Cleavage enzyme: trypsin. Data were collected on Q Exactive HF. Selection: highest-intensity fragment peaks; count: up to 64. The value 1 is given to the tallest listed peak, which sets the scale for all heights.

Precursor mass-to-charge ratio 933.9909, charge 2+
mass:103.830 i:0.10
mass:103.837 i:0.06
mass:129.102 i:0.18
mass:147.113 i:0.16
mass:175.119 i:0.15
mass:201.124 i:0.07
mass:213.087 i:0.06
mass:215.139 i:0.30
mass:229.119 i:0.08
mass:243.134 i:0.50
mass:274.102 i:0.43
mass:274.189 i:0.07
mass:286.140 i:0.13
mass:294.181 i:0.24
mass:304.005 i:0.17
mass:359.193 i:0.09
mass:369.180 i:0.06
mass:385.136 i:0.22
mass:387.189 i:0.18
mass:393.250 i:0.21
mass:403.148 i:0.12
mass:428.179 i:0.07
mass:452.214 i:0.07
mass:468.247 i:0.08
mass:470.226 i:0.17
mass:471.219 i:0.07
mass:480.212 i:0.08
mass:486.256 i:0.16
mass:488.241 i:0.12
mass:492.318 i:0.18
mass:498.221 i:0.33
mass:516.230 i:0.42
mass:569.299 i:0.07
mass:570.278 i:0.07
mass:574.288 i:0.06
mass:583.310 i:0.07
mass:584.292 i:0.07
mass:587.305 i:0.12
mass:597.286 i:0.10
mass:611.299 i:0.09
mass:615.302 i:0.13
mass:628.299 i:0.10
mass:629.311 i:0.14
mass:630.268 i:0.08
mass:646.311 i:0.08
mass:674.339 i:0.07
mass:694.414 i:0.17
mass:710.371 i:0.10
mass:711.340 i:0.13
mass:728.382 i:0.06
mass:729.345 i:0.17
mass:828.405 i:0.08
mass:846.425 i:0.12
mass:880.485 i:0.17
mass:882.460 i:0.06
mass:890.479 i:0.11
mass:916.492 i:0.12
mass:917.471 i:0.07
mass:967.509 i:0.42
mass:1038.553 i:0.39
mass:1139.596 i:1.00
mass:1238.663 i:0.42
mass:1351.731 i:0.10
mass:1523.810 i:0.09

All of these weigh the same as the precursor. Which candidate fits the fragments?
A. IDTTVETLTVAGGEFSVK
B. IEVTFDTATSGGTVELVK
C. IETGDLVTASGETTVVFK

Option C, IETGDLVTASGETTVVFK.

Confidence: firm, 99%
Peak labels:
y(1)-H2O	129.102
y(1)	147.113
internal-VT	201.124
a(2)	215.139
internal-DL	229.119
b(2)	243.134
internal-TGD	274.102
internal-GDL	286.140
y(2)	294.181
internal-VTAS	359.193
internal-TGDL	387.189
y(3)	393.250
internal-ETGD	403.148
y(4)	492.318
b(5)-H2O	498.221
b(5)	516.230
b(6)-H2O	611.299
b(6)	629.311
y(6)	694.414
b(7)-H2O	710.371
b(7)	728.382
y(8)	880.485
b(9)-H2O	882.460
y(9)	967.509
y(10)	1038.553
y(11)	1139.596
y(12)	1238.663